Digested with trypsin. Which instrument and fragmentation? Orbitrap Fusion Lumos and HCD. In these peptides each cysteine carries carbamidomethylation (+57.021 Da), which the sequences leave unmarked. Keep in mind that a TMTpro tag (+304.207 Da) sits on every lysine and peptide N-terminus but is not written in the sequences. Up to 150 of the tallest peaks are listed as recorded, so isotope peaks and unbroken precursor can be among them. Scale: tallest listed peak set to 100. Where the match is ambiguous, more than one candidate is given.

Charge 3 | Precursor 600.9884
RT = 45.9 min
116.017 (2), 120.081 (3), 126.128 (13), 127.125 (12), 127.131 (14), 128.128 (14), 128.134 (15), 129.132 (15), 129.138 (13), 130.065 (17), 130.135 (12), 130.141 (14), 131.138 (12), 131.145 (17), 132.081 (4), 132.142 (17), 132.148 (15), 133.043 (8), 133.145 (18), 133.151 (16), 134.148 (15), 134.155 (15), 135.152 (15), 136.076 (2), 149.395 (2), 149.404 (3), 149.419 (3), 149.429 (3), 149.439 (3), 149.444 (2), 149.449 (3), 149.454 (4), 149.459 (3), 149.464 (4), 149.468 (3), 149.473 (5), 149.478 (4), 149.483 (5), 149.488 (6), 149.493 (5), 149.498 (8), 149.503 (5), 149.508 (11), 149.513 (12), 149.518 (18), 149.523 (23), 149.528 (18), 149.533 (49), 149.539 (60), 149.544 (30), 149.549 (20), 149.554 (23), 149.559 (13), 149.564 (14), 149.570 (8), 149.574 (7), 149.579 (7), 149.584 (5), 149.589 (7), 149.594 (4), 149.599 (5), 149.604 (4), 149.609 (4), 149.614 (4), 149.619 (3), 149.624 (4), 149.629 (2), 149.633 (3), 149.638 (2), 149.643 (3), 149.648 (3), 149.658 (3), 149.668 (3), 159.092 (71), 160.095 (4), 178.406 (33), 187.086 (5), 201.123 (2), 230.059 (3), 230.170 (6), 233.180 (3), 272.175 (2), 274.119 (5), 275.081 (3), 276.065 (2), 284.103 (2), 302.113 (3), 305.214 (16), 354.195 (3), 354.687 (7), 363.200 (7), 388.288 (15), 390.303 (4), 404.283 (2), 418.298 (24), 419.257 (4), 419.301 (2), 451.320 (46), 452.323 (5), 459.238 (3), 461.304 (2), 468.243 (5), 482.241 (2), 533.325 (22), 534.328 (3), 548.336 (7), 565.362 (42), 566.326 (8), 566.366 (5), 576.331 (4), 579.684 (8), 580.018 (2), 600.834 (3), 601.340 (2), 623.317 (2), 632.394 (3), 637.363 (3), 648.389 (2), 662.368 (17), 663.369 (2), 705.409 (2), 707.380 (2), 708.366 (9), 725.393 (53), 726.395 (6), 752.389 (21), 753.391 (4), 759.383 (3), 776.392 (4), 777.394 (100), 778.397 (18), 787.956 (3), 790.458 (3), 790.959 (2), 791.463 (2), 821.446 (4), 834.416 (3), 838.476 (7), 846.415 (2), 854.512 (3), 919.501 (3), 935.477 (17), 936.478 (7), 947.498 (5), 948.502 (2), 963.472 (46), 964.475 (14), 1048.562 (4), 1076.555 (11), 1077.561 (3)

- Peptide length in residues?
  9 residues long.

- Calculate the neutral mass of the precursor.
  1799.943 Da, found by subtracting 1.00728 from the m/z and multiplying the difference by 3.

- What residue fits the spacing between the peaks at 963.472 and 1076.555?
  The difference is 113.083, which corresponds to leucine or isoleucine (L/I), residue mass 113.084.

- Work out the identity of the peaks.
  m/z 126.128: reporter
m/z 127.125: reporter
m/z 127.131: reporter
m/z 128.128: reporter
m/z 128.134: reporter
m/z 129.132: reporter
m/z 129.138: reporter
m/z 130.135: reporter
m/z 130.141: reporter
m/z 131.138: reporter
m/z 131.145: reporter
m/z 132.142: reporter
m/z 132.148: reporter
m/z 133.043: C(cam) immonium
m/z 133.145: reporter
m/z 133.151: reporter
m/z 134.148: reporter
m/z 134.155: reporter
m/z 135.152: reporter
m/z 159.092: W immonium
m/z 160.095: W immonium isotope
m/z 274.119: internal LC
m/z 275.081: internal CN
m/z 302.113: internal DW
m/z 305.214: cleaved tag
m/z 354.687: y3-NH3²⁺
m/z 363.200: y3²⁺
m/z 390.303: a1
m/z 418.298: b1
m/z 419.301: b1 isotope
m/z 451.320: y1
m/z 452.323: y1 isotope
m/z 533.325: b2
m/z 534.328: b2 isotope
m/z 548.336: y2-NH3
m/z 565.362: y2
m/z 566.366: y2 isotope
m/z 662.368: b3
m/z 663.369: b3 isotope
m/z 707.380: y3-H2O
m/z 708.366: y3-NH3
m/z 725.393: y3
m/z 726.395: y3 isotope
m/z 759.383: b4-H2O
m/z 777.394: b4
m/z 778.397: b4 isotope
m/z 821.446: y4-NH3
m/z 838.476: y4
m/z 935.477: a5
m/z 936.478: a5 isotope
m/z 963.472: b5
m/z 964.475: b5 isotope
m/z 1048.562: a6
m/z 1076.555: b6
m/z 1077.561: b6 isotope

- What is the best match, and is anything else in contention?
  IN(deam)EDWLCNK (secure)

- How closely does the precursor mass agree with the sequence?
  Computed m/z 600.9864, giving +3.4 ppm error.

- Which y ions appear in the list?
  y1, y2, y3 and y4.

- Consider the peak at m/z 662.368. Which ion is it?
  The signal at m/z 662.368 corresponds to b3, namely the first 3 residues (INE), charge 1+.

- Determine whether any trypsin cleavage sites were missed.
  The peptide contains none.